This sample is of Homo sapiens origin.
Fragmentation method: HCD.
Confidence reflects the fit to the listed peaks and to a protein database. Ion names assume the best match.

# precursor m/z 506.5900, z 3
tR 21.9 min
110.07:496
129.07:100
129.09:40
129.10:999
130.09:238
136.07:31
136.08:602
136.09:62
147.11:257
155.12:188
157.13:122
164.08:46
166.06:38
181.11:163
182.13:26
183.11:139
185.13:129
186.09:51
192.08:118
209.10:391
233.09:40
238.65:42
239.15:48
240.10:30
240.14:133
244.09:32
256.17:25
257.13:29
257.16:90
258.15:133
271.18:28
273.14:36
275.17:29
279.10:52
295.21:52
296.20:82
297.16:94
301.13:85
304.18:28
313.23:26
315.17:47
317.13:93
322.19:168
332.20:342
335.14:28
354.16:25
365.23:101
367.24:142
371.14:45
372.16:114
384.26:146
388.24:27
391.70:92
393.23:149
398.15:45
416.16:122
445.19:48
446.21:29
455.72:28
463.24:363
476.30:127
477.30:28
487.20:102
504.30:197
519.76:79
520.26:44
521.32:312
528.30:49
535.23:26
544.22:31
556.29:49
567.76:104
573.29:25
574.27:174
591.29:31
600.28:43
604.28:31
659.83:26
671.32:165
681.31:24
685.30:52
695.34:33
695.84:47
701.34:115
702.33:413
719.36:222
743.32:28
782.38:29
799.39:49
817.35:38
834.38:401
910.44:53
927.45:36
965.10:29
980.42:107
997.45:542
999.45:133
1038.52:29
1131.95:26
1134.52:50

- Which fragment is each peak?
  147.11 → y1+ +K
275.17 → y2+ +Q
332.20 → y3+ +G
463.24 → y4+ +M
591.29 → y5+ +Q
719.36 → y6+ +Q
834.38 → y7+ +D
997.45 → y8+ +Y
1134.52 → y9+ +H
567.76 → y9++
695.34 → y12++ +AIA
313.23 → b3+ +KAI
384.26 → b4+ +A
521.32 → b5+ +H
129.10 → y1-H2O+
130.09 → y1-NH3+
257.16 → y2-H2O+
258.15 → y2-NH3+
315.17 → y3-NH3+
446.21 → y4-NH3+
574.27 → y5-NH3+
702.33 → y6-NH3+
817.35 → y7-NH3+
980.42 → y8-NH3+
182.13 → b2-H2O+
183.11 → b2-NH3+
295.21 → b3-H2O+
296.20 → b3-NH3+
367.24 → b4-NH3+
504.30 → b5-NH3+
391.70 → b7-NH3++
910.44 → b8-NH3+
455.72 → b8-NH3++
519.76 → b9-NH3++
157.13 → int(AI-CO)
181.11 → int(AH-CO)
185.13 → int(AI)
186.09 → int(GQ)
209.10 → int(AH)
244.09 → int(DQ)
256.17 → int(AIA)
257.13 → int(QQ)
273.14 → int(HY-CO)
279.10 → int(YD)
301.13 → int(HY)
317.13 → int(QMG)
322.19 → int(IAH)
393.23 → int(AIAH)
416.16 → int(HYD)
445.19 → int(QQMG)
487.20 → int(AHYD)
544.22 → int(HYDQ)
110.07 → imm H
136.08 → imm Y
695.84 → y12++ isotope

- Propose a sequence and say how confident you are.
  KAIAHYDQQMGQK (confident)

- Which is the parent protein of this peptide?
  Guanylate-binding protein 3 (GBP3, Q9H0R5), residues 328 to 340 (other genes whose proteins hold it: 1).

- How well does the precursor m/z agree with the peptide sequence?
  Calculated m/z 506.5892 implies an error of +1.7 ppm.

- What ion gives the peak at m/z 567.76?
  The ion at m/z 567.76 is y9++, corresponding to the last 9 residues (HYDQQMGQK), charge 2+.

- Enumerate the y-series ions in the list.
  y1, y2, y3, y4, y5, y6, y7, y8, y9 and y12.